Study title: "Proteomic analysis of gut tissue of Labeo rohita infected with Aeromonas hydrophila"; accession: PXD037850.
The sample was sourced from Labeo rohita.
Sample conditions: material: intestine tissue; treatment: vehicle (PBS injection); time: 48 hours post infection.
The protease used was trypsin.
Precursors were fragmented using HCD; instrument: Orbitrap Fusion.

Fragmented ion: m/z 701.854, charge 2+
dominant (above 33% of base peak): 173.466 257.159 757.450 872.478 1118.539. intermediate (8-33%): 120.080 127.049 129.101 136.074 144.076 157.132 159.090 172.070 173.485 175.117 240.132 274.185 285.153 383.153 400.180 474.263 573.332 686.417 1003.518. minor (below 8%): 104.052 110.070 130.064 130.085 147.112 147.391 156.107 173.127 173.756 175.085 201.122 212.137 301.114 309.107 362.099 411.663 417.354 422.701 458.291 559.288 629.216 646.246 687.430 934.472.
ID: [Carbamidomethyl]-NLDMDAIVAEVR (85%); or other (15%)
Elemental formula: C58H99N17O21S | Bond coverage: 10 of 11 | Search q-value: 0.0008
Labelled peaks: immonium M = 104.052, a1 = 144.076, b1 = 172.070, y1 = 175.117, a2 = 257.159, y2 = 274.185, b2 = 285.153, int(DMD) = 362.099, b3-17 = 383.153, b3 = 400.180, y4 = 474.263, y5 = 573.332, b5-17 = 629.216, b5 = 646.246, y6 = 686.417, y7 = 757.450, y8 = 872.478, y9 = 1003.518, y10 = 1118.539